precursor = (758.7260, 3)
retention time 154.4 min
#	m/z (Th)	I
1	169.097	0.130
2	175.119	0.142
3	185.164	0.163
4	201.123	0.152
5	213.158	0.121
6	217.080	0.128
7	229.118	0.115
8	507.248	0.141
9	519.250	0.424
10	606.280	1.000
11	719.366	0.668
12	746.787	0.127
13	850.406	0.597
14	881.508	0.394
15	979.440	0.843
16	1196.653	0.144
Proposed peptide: VLSKPAEGVVSEVEMLSSQER - fairly high
Modified residues: none
Theoretical neutral mass: 2273.1573 Da
Error: -0.5 ppm
Intensity explained: 95%
Cleavages seen: 9 of 20
Residues whose order the peaks leave open: V1-L2, S3-V9, V10-E12, S18-E20
Peaks accounted for: [(169.10, "int. PA"), (175.12, "y1"), (185.16, "a2"), (201.12, "int. LS"), (213.16, "b2"), (217.08, "int. SE"), (229.12, "int. EV"), (519.25, "y4"), (606.28, "y5"), (719.37, "y6"), (850.41, "y7"), (881.51, "b9"), (979.44, "y8"), (1196.65, "b12")]

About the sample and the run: The study covers Macaca mulatta and Rattus norvegicus. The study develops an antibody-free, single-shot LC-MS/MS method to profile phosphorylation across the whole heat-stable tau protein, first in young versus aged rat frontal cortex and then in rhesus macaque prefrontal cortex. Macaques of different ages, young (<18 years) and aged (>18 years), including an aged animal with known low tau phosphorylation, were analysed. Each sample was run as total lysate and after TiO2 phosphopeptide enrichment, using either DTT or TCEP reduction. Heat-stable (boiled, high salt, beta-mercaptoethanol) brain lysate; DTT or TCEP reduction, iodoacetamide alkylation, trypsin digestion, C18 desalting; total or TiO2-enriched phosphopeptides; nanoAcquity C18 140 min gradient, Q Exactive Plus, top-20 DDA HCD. Recorded for this sample: material: dorsolateral prefrontal cortex; time: 7 years of age; age group: young; extract: heat-stable fraction, total lysate (unenriched). Proteins were digested with trypsin.